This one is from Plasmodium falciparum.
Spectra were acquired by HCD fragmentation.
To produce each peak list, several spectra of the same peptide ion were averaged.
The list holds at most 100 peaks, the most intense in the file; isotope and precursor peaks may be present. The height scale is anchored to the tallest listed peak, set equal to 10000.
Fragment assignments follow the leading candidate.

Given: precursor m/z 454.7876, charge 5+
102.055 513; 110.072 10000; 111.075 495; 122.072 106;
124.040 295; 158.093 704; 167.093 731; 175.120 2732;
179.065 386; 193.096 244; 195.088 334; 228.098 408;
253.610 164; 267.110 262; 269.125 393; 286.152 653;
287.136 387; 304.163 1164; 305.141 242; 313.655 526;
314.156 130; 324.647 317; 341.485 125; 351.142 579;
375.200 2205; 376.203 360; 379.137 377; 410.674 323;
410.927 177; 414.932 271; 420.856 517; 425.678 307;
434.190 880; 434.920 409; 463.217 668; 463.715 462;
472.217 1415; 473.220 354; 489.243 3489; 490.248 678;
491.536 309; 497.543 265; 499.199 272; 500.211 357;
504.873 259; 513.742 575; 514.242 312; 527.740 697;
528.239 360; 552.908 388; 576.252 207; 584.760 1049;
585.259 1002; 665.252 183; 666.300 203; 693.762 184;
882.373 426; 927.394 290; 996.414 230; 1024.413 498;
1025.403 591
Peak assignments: 110.072 imm H; 489.243 y4; 175.120 y1; 375.200 y3; 472.217 y4-NH3; 304.163 y2; 584.760 b8++; 585.259 b8++ 13C; 434.190 y8-H3PO4++; 167.093 int(GH-CO); 158.093 y1-NH3; 527.740 b7++; 490.248 y4 13C; 463.217 b6++; 286.152 y2-H2O; 313.655 y5++; 102.055 imm E; 111.075 imm H 13C; 463.715 b6++ 13C; 287.136 y2-NH3; 376.203 y3 13C; 528.239 b7++ 13C; 473.220 y4-NH3 13C; 195.088 int(GH); 305.141 y5-NH3++; 576.252 b8-NH3++; 666.300 y6-NH3; 314.156 y5++ 13C
Sequence: [+144.1021]-HEDRENENHS[+79.9663]DGHNAER (prob. 99%)
Matched intensity: 75%